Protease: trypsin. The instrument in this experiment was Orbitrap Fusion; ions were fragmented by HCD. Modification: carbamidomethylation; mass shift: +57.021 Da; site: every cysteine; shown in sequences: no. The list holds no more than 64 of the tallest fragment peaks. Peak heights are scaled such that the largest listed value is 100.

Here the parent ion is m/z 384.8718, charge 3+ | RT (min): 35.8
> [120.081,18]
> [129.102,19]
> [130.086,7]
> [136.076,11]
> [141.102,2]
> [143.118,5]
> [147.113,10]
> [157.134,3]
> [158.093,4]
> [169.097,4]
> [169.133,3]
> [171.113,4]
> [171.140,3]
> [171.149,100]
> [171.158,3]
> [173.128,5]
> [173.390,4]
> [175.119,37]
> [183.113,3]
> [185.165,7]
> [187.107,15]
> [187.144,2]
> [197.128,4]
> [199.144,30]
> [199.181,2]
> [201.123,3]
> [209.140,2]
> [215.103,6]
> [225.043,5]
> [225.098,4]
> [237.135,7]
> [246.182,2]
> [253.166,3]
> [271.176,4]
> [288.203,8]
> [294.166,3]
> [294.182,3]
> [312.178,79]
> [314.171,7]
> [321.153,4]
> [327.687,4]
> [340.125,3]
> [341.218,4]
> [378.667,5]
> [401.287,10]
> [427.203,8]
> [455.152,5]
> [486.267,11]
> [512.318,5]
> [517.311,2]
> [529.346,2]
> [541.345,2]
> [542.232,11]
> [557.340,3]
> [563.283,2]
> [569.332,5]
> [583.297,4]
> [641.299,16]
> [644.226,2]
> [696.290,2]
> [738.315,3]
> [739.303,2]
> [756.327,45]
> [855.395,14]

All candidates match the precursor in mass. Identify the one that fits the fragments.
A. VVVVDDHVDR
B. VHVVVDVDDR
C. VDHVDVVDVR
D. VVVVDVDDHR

D, peptide VVVVDVDDHR.

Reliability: confident
Marked peaks:
* 171.149 = a2
* 312.178 = y2
* 756.327 = y6
* 175.119 = y1
* 199.144 = b2
* 641.299 = y5
* 187.107 = internal-VD-CO
* 855.395 = y7
* 542.232 = y4
* 427.203 = y3
* 314.171 = internal-VVD
* 215.103 = internal-VD
* 378.667 = y6²⁺
* 321.153 = y5²⁺
* 158.093 = y1-NH3
* 738.315 = y6-H2O
* 294.166 = y2-H2O
* 739.303 = y6-NH3